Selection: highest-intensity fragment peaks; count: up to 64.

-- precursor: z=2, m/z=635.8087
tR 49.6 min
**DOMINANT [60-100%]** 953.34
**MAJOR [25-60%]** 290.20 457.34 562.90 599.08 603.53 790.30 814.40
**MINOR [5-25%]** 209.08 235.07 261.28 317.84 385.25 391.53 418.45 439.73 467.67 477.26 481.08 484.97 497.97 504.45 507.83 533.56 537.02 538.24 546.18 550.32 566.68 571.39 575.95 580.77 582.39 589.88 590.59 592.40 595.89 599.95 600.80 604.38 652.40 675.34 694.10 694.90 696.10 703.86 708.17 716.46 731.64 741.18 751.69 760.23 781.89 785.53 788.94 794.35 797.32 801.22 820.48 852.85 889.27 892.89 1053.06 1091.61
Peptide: [Carbamidomethyl]-FLYM[Oxidation]WPNAR (prob. 0.80); else none of these (prob. 0.20)
Fragment ions: 457.34 [y4], 790.30 [y6], 953.34 [y7], 477.26 [y7^2+], 481.08 [b3], 814.40 [b5], 797.32 [b5-NH3], 290.20 [a2]

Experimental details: The sample was prepared from Mus musculus. Sample details: material: heart ventricle lysate. Protease for the digest: trypsin. Peptides were fragmented with CID and the spectra were recorded on LTQ Orbitrap Discovery. MS2 resolution: low (0.5 m/z tolerance).